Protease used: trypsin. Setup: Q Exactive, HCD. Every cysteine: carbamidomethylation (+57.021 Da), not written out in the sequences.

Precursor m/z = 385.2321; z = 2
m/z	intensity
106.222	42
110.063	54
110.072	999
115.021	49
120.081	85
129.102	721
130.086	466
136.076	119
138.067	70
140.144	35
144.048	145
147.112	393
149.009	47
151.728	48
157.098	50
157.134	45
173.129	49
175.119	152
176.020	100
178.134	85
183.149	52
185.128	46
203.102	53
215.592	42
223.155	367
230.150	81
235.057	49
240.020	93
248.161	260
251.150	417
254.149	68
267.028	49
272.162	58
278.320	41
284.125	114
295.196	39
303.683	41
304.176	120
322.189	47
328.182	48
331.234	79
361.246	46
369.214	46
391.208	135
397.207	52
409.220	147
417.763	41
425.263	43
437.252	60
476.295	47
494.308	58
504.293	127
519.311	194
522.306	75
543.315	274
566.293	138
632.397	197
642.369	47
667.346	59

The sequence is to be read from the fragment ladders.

Precursor: m/z 385.2321; charge: 2+; neutral mass: 768.450 Da.

y ions: C-terminus first, starting mass water plus a proton (19.018):
y1 147.112: +128.094 = K
y2 248.161: +101.049 = T
y3 361.246: +113.085 = L/I
y5 519.311: +158.065 = a mass that would fit A + S, or G + T
y6 632.397: +113.086 = L/I
Remaining mass between the last y ion and MH+: 137.06 = H

b ions, from the N-terminus, starting at a proton (1.007):
b2 251.150: +250.143 = a mass that would fit H + L/I
b3 322.189: +71.039 = A
b4 409.220: +87.031 = S
b5 522.306: +113.086 = L/I
Subtract the last b ion from the whole peptide (MH+, less water): 229.14 = a mass that would fit K + T

Match = HLASLTK, mass (calc.) = 768.449 Da. The steps do not tell L from I, so the letters chosen there are not shown by the ladders.

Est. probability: 99%
Peak identities:
110.072: Imm-H
129.102: y1-H2O
130.086: y1-NH3
251.150: b2
147.112: y1
223.155: a2
248.161: y2
632.397: y6
519.311: y5
409.220: b4
391.208: b4-H2O
504.293: b5-H2O
304.176: b3-H2O
230.150: y2-H2O
522.306: b5
254.149: int LAS-H2O
494.308: a5
272.162: int LAS
322.189: b3
185.128: int LA
361.246: y3
157.134: int LA-CO